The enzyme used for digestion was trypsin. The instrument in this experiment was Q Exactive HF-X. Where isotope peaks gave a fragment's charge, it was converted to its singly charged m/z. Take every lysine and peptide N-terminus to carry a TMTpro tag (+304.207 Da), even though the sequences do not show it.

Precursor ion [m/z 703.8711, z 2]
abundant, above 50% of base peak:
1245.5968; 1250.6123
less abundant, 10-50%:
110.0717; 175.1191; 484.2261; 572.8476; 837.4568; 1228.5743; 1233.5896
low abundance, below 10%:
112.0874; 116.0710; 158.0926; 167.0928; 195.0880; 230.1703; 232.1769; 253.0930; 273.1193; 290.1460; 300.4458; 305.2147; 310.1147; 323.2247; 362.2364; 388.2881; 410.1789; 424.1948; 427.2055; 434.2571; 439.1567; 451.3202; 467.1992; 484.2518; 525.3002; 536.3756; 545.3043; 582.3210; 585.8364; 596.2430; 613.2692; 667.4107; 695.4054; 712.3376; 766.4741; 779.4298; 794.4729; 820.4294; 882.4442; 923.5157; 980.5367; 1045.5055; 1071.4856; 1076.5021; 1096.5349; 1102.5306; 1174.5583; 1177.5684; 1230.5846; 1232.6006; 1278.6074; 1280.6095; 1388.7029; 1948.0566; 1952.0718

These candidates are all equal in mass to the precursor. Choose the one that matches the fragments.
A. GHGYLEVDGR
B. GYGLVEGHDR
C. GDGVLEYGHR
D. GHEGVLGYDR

Choice B, GYGLVEGHDR.

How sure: 99%
Fragment ions:
110.0717: Imm-H
112.0874: Imm-R-NH3
158.0926: y1-NH3
175.1191: y1
273.1193: y2-NH3
290.1460: y2
305.2147: cleaved tag
310.1147: internal GHD
362.2364: b1
410.1789: y3-NH3
427.2055: y3
439.1567: internal EGHD
467.1992: y4-NH3
484.2261: y4
525.3002: b2
582.3210: b3
596.2430: y5-NH3
613.2692: y5
667.4107: a4
695.4054: b4
712.3376: y6
766.4741: a5
794.4729: b5
882.4442: y8
923.5157: b6
980.5367: b7
1045.5055: y9